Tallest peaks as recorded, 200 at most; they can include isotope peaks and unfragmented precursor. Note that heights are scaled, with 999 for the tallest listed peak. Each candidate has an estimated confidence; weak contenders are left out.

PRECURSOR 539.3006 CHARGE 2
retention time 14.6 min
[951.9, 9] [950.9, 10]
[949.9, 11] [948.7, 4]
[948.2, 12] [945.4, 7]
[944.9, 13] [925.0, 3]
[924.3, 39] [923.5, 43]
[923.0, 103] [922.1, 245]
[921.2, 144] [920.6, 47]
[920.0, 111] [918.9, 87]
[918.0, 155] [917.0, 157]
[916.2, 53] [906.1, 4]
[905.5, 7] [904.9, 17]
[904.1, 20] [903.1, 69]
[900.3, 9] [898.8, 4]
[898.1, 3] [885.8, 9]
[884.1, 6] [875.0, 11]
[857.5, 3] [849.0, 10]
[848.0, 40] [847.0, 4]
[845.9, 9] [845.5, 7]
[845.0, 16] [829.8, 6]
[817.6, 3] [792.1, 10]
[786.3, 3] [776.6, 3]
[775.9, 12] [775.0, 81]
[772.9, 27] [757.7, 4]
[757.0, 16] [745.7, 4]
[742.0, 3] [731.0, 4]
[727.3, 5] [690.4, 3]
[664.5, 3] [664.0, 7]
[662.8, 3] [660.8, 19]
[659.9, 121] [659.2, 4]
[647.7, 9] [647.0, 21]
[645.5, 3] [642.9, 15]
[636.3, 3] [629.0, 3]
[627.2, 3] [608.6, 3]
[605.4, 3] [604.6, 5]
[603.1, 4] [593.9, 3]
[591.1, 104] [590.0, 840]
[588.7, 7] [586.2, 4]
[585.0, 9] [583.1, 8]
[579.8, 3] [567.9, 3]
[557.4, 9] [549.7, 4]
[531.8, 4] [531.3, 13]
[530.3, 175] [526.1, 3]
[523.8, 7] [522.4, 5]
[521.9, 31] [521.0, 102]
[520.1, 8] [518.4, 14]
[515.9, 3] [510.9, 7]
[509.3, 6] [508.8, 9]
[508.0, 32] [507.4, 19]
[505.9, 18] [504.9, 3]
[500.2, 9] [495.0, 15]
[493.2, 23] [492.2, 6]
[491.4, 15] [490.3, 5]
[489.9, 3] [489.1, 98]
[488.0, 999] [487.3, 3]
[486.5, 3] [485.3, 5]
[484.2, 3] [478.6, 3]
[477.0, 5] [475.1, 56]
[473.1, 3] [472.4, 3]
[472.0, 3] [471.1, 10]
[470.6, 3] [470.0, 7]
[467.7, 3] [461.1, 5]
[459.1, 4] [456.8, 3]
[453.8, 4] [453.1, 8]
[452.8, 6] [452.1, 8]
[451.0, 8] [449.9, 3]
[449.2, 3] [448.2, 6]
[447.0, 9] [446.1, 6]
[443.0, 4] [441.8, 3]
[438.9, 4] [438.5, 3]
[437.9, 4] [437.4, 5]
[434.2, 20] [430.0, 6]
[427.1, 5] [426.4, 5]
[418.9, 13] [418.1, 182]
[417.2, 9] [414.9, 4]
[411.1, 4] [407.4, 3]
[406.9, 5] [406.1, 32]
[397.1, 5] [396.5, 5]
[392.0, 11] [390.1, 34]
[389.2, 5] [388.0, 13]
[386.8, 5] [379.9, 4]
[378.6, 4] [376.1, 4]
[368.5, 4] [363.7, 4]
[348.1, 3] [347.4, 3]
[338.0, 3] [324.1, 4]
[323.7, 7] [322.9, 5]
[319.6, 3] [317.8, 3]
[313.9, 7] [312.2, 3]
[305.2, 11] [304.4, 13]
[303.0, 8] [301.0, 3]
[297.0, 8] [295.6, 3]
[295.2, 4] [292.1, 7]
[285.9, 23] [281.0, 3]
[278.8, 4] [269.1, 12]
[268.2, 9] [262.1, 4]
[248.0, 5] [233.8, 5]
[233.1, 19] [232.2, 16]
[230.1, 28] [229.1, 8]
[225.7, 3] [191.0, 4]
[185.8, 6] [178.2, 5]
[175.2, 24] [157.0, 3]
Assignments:
* 488.0 = y(4)
* 659.9 = y(6)
* 418.1 = b(1)
* 475.1 = b(2)
* 590.0 = b(3)
* 647.0 = b(4)
* 775.0 = b(5)
* 903.1 = b(6)
* 285.9 = y(2)-NH3
* 390.1 = a(1)
* 530.3 = parent-H2O++
* 489.1 = y(4) isotope
* 591.1 = b(3) isotope
* 660.8 = y(6) isotope
* 775.9 = b(5) isotope
* 904.1 = b(6) isotope
Possible identities:
* (tmtpro)-IGDGQQR: 0.98
Theoretical neutral mass: 1076.5899 Da
Precursor mass error: -3.0 ppm
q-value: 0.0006
Observed mass: 1076.587 Da

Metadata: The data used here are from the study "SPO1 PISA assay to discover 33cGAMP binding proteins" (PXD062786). Sampled organism(s): Bacillus phage SPO1. Sample conditions: material: phage-infected cell lysate; extract: soluble protein after heat treatment (PISA); multiplexed conditions: buffer control, 3′3′-cGAMP 200 µM, 3′3′-cGG 200 µM; heat gradient 48–58 °C. Digestion of the proteins employed trypsin. The measurements used Orbitrap Eclipse as the mass spectrometer and CID for fragmentation. Fragment masses are of low resolution, good to about 0.5 m/z.